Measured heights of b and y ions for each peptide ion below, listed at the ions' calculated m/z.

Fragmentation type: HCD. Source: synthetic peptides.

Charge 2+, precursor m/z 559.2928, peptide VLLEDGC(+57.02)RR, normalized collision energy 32
175.1190 295 y1
213.1598 357 b2
274.6397 999 y4^2
326.2438 101 b3
332.1532 268 y5^2
396.6745 53 y6^2
453.2165 224 y7^2
509.7585 185 y8^2
548.2722 200 y4
570.3134 59 b5
663.2991 49 y5
905.4258 51 y7
943.4666 93 b8

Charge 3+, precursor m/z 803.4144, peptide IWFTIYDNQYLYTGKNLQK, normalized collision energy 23
147.1128 15 y1
300.1707 475 b2
447.2391 77 b3
548.2867 66 b4
661.3708 36 b5
735.3910 50 y12^2
788.4625 10 y7
792.9045 111 y13^2
874.4361 548 y14^2
930.9781 212 y15^2
951.5258 17 y8
981.5020 452 y16^2
1055.0363 999 y17^2
1064.6099 12 y9
1148.0758 48 y18^2

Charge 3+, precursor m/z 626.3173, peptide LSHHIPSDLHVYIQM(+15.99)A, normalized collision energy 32
201.1234 41 b2
237.0903 405 y2
338.1823 233 b3
365.1489 15 y3
444.2221 94 b8^2
475.2412 343 b4
500.7642 40 b9^2
569.2936 883 b10^2
588.3253 606 b5
618.8278 887 b11^2
700.3595 999 b12^2
756.9016 475 b13^2
820.9308 200 b14^2
887.4370 147 b8
1000.5211 181 b9
1137.5800 51 b10

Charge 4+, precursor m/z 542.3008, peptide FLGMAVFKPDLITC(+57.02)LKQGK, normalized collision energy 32
147.1128 189 y1
204.1343 143 y2
261.1598 481 b2
318.1812 204 b3
332.1928 209 y3
417.7287 356 y7^2
424.9042 78 y11^3
460.2878 281 y4
467.6025 98 y12^3
530.8128 109 y9^2
549.6481 116 y14^3
573.3271 397 y15^3
617.0073 235 y16^3
636.0145 999 y17^3
636.8527 776 y11^2
673.7092 185 y18^3
700.9001 405 y12^2
733.4025 540 y6
774.4343 548 y13^2
823.9686 403 y14^2
834.4502 840 y7
859.4871 711 y15^2
947.5342 133 y8
953.5181 87 y17^2
1060.6183 69 y9
1272.6980 369 y11

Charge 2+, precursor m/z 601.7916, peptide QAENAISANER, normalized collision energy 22
175.1190 28 y1
200.1030 136 b2
304.1616 25 y2
329.1456 78 b3
418.2045 97 y3
437.7225 22 y8^2
443.1885 36 b4
489.2416 145 y4
502.2438 28 y9^2
514.2256 97 b5
537.7623 11 y10^2
576.2736 999 y5
627.3097 106 b6
689.3577 458 y6
714.3417 13 b7
760.3948 133 y7
785.3788 10 b8
874.4377 133 y8
1003.4803 157 y9
1074.5175 25 y10

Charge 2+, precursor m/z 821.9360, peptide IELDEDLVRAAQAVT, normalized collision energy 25
120.0655 20 y1
219.1339 91 y2
243.1339 268 b2
290.1711 34 y3
356.2180 42 b3
418.2296 72 y4
471.2449 57 b4
489.2667 14 y5
542.2877 24 b9^2
560.3038 13 y6
577.8062 59 b10^2
600.2875 33 b5
613.3248 90 b11^2
677.3541 532 b12^2
700.8726 11 y13^2
712.8726 999 b13^2
715.3145 58 b6
716.4050 155 y7
762.4069 183 b14^2
815.4734 70 y8
828.3986 40 b7
927.4670 50 b8
928.5574 30 y9
1043.5844 55 y10
1083.5681 67 b9
1154.6052 56 b10
1172.6270 40 y11
1225.6423 177 b11
1287.6539 64 y12
1353.7009 101 b12
1400.7380 68 y13
1424.7380 124 b13
1523.8064 10 b14
1529.7805 7 y14

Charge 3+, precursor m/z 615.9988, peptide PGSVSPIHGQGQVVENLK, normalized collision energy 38
147.1128 818 y1
155.0815 999 b2
242.1135 696 b3
260.1969 493 y2
341.1819 169 b4
374.2398 513 y3
388.2085 114 b8^2
416.7192 54 b9^2
428.2140 317 b5
480.7485 127 b10^2
503.2824 476 y4
525.2667 176 b6
573.2885 458 b12^2
602.3508 316 y5
604.8228 726 y11^2
622.8228 278 b13^2
638.3508 219 b7
709.8912 373 y13^2
753.4072 232 y14^2
846.4574 152 y16^2
874.9681 205 y17^2
886.4993 292 y8
960.4897 139 b10
1014.5579 66 y9
1071.5793 463 y10
1208.6382 277 y11
1244.6382 63 b13

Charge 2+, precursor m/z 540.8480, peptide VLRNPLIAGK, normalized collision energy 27
147.1128 444 y1
204.1343 670 y2
275.1714 999 y3
290.6819 60 b5^2
369.2609 88 b3
388.2554 185 y4
403.7660 86 b7^2
434.7718 25 y8^2
439.2845 51 b8^2
467.7953 20 b9^2
483.3038 129 b4
598.3923 94 y6
693.4406 459 b6
712.4352 67 y7
806.5247 877 b7
868.5363 48 y8
877.5618 744 b8
934.5833 388 b9

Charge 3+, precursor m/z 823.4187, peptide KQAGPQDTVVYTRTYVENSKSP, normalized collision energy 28
116.0706 484 y1
203.1026 999 y2
257.1608 176 b2
328.1979 237 b3
413.7063 329 b8^2
725.3577 359 b7
773.4046 409 b14^2
854.9363 310 b15^2
872.4492 310 y15^2
904.4705 622 b16^2
968.9918 664 b17^2
1026.0133 883 b18^2
1042.5184 215 y18^2
1069.5293 949 b19^2
1133.5768 955 b20^2